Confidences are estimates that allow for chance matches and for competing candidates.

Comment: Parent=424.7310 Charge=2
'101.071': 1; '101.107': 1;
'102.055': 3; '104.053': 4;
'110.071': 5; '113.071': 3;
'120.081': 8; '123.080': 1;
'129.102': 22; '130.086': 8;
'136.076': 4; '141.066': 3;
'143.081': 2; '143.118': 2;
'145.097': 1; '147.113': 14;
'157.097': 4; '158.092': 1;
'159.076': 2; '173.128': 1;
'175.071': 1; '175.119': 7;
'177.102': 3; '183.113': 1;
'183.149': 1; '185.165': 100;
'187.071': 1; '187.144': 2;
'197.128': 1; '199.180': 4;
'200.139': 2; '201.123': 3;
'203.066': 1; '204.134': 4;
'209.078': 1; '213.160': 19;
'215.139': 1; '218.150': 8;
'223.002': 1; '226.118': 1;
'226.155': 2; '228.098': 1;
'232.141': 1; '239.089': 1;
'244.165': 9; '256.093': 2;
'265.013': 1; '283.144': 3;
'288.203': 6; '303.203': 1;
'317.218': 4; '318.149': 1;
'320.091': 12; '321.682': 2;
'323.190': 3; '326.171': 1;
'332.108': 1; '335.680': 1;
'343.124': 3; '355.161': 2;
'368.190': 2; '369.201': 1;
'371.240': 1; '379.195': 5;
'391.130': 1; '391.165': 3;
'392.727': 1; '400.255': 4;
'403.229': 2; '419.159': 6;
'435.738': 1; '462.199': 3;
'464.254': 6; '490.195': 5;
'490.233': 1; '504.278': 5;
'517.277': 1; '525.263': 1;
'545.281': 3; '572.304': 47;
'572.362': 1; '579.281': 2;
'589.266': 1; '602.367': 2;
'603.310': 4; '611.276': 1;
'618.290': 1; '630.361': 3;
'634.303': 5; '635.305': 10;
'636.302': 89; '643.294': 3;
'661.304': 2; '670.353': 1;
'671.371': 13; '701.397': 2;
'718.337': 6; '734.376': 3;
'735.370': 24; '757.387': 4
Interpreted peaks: 147.11 = y1 | 218.15 = y2 | 317.22 = y3 | 464.25 = y4 | 579.28 = y5 | 636.30 = y6 | 735.37 = y7 | 368.19 = y7(2+) | 213.16 = b2 | 129.10 = y1-H2O | 130.09 = y1-NH3 | 200.14 = y2-H2O | 201.12 = y2-NH3 | 400.26 = y4-CH4SO | 572.30 = y6-CH4SO | 618.29 = y6-H2O | 671.37 = y7-CH4SO | 718.34 = y7-NH3 | 185.17 = a2 | 157.10 = internal VG | 318.15 = internal M(ox)VA | 320.09 = internal GDM(ox) | 419.16 = internal VGDM(ox) | 101.11 = immonium K | 104.05 = immonium M
Candidates, best first:
1) LVGDM(ox)VAK: secure, 99%
Modified residues: oxidation on M5
Molecular formula: C36H65N9O12S
Monoisotopic mass: 847.4473 Da
Bond coverage: 7 of 7
From protein: Inosine-5'-monophosphate dehydrogenase (guaB, A0A2A2UNS0)
Measured neutral mass: 847.447 Da
Residues the ladder does not order: none

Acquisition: Proteins were digested with trypsin. Note that the data were acquired on Orbitrap Exploris 480 with HCD fragmentation.